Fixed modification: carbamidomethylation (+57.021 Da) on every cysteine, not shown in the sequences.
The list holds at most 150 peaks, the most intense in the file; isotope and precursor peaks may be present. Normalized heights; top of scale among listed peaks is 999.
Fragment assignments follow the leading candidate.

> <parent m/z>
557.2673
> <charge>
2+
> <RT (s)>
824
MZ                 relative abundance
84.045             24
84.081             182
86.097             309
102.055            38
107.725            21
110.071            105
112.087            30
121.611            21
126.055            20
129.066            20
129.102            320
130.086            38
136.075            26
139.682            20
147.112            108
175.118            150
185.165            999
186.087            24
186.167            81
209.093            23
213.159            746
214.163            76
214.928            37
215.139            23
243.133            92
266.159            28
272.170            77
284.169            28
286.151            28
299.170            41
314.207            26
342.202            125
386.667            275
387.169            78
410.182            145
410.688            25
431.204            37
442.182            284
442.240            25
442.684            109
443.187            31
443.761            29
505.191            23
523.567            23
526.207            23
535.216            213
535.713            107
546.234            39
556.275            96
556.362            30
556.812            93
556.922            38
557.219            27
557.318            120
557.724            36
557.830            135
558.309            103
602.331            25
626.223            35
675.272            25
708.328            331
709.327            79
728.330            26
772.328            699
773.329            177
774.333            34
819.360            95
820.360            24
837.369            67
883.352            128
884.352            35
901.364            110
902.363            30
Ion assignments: 84.045: E-H2O immonium | 84.081: K-NH3 immonium | 86.097: L/I immonium | 102.055: E immonium | 110.071: H immonium | 129.102: y1-H2O | 130.086: y1-NH3 | 147.112: y1 | 185.165: a2 | 186.167: a2 isotope | 213.159: b2 | 214.163: b2 isotope | 215.139: int(LE-CO) | 243.133: int(LE) | 266.159: y2-H2O | 284.169: y2 | 314.207: a3 | 342.202: b3 | 386.667: y6++ | 387.169: y6++ isotope | 431.204: y3 | 442.182: y7-H2O++ | 442.684: y7-H2O++ isotope | 443.187: y7-H2O++ 2nd isotope | 546.234: y4 | 626.223: int(PEDM[+15.9949]H) | 675.272: y5 | 708.328: y6-CH4SO | 709.327: y6-CH4SO isotope | 772.328: y6 | 773.329: y6 isotope | 774.333: y6 2nd isotope | 837.369: y7-CH4SO | 883.352: y7-H2O | 884.352: y7-H2O isotope | 901.364: y7 | 902.363: y7 isotope
Possible identities:
1. VLEPEDM[+15.9949]HK, near certain, 99%
Modified residues: oxidation on M7
Explained intensity: 75%
Cleavages seen: 7 of 8
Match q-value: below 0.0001
Measured neutral mass: 1112.520 Da
Stretches of unproven order: V1-L2

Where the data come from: The sample was prepared from Nasonia vitripennis. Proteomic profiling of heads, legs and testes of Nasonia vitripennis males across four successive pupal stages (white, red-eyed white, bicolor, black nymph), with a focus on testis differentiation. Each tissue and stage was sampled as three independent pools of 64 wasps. The proteins were cleaved with trypsin. Measured on Q Exactive HF.